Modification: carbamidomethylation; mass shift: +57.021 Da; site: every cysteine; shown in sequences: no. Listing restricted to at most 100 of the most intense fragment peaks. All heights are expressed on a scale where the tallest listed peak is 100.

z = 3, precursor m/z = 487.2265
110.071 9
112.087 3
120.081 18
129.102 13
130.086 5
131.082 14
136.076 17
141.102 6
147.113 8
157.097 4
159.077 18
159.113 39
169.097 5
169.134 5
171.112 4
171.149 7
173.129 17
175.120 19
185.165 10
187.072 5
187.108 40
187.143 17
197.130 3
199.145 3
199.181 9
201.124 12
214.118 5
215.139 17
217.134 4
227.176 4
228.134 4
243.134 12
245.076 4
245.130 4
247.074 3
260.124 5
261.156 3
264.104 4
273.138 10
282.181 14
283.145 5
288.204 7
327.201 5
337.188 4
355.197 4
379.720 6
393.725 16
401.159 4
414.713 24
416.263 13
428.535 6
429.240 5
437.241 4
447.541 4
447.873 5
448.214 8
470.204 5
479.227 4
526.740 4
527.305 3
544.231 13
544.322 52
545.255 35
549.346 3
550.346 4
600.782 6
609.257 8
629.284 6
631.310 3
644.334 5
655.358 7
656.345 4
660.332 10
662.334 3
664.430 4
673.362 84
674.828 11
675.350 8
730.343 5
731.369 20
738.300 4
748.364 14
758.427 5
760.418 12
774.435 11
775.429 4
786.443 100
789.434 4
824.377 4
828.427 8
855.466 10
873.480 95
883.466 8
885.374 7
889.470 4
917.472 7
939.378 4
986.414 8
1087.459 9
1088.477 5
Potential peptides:
1. TGTITTFEHAHNM (probable, 90%)
Chemical formula: C62H94N18O21S; Theoretical neutral mass: 1458.6562 Da; Mass error: +1.0 ppm; Matched intensity: 12%; Bonds covered: 9 of 12; From protein: Elongation factor 2 (Eef2, P58252); Specificity: one end was not made by the enzyme; Residues whose order the peaks leave open: T1-G2, H9-A10, N12-M13
Ion assignments: 110.071 is imm. H | 120.081 is imm. F | 131.082 is a2 | 159.077 is b2 | 247.074 is y2-17 | 260.124 is b3 | 264.104 is y2 | 355.197 is b4-18 | 401.159 is y3 | 544.231 is y9^2 | 600.782 is y10^2 | 609.257 is y5 | 738.300 is y6 | 885.374 is y7 | 986.414 is y8 | 1087.459 is y9

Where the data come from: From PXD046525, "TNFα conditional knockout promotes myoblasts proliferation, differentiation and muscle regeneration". The analysed material came from Mus musculus. Sample conditions: material: primary myoblasts; genotype: floxed control (Tnf flox); time: 2 days differentiation; extract: cytoplasmic protein fraction. Enzymatic digestion was performed using trypsin. Peptides were fragmented with HCD and the spectra were recorded on Orbitrap Exploris 480.